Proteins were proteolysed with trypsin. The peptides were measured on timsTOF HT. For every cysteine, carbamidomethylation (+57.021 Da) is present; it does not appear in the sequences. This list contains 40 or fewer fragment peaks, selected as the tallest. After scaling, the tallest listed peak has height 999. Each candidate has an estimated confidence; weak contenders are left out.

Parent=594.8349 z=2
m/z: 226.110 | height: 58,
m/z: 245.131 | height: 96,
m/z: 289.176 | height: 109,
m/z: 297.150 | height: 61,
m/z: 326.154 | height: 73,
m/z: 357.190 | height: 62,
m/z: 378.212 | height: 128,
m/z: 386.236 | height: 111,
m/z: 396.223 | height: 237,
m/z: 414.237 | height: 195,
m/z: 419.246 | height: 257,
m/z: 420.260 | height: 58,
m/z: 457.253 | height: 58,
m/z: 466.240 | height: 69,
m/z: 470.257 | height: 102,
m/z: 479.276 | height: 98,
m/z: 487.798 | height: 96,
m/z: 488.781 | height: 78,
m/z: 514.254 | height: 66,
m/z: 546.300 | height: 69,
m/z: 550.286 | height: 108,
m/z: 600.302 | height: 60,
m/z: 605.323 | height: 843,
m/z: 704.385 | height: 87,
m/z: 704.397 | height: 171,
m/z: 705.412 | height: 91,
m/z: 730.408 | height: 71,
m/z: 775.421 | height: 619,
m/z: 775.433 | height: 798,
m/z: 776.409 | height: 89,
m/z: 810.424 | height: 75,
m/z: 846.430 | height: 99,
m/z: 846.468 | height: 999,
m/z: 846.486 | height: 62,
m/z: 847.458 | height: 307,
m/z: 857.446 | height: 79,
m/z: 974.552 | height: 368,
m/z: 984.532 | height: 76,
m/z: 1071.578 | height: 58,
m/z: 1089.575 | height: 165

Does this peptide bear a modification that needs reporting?
No modifications to list.

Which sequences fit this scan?
* VDKAAVWMLR (confidence 0.99)

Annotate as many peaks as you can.
419.25 -> y3, 605.32 -> y4, 704.40 -> y5, 775.43 -> y6, 846.47 -> y7, 974.55 -> y8, 1089.58 -> y9, 414.24 -> b4, 479.28 -> y8-NH3^2, 1071.58 -> y9-H2O, 396.22 -> b4-H2O, 245.13 -> ML internal

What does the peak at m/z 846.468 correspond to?
That's y7 at m/z 846.468, in other words the last 7 residues (AAVWMLR), charge 1+.